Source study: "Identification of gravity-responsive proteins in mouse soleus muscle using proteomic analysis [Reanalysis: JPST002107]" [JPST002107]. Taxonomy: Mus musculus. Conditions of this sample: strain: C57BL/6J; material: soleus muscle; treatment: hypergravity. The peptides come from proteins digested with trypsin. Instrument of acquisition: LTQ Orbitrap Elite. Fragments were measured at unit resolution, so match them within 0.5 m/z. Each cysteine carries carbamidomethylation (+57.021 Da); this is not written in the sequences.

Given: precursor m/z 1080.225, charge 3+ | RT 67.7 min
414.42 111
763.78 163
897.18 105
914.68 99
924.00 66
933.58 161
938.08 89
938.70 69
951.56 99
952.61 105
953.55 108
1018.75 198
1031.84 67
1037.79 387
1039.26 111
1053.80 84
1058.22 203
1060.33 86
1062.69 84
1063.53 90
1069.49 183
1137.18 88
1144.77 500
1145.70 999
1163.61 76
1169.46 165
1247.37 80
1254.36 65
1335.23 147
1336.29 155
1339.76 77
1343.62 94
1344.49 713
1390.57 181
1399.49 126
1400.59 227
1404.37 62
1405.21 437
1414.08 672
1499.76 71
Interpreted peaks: y4 (414.42); b10-H2O (933.58); b10 (951.56); b23-H2O++ (1060.33); b23++ (1069.49); y24++ (1144.77); b25++ (1169.46); b29++ (1339.76); y28++ (1343.62); y29++ (1400.59); b30-H2O++ (1404.37)
Match: EGPVGLP(+15.99)GIDGRP(+15.99)GPIGPAGPRGEAGNIGFP(+15.99)GPK - 30%; alternatively another sequence or form - 70%
Precursor neutral mass: 3237.653 Da